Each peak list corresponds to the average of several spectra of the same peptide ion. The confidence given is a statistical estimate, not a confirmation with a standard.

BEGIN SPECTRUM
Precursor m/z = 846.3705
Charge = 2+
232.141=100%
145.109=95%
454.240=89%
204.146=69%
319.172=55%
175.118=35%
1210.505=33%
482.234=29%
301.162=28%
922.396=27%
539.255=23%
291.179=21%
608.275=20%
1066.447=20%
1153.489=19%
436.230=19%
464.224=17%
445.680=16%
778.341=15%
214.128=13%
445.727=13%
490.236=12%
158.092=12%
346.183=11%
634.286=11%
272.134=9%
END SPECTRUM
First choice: (+144.10)-SSYGSGSGSGSGSGSGNR - 99%
Modified residues: an iTRAQ 4-plex tag on the N-terminus
Theoretical neutral mass: 1690.7265 Da
Bonds covered: 11 of 17
Protein: 29 kDa ribonucleoprotein, chloroplastic (CP29A, Q43349)
Location: 241-258
Protein's organism: Arabidopsis thaliana
Order not fixed by the main ion series: G6-S7, G8-S9, G10-S11, G12-S13, G14-S15, G16-N17
Matched peaks: cleaved tag 145.11, y1-NH3 158.09, y1 175.12, a1 204.15, b1 232.14, y2-NH3 272.13, a2 291.18, b2-H2O 301.16, b2 319.17, y3 346.18, a3 454.24, b3-H2O 464.22, b3 482.23, y5 490.24, b4 539.26, b5-H2O 608.28, y7 634.29, y9 778.34, y11 922.40, y13 1066.45, y14 1153.49, y15 1210.51

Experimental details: Species of origin: Arabidopsis thaliana. Frag. method: HCD.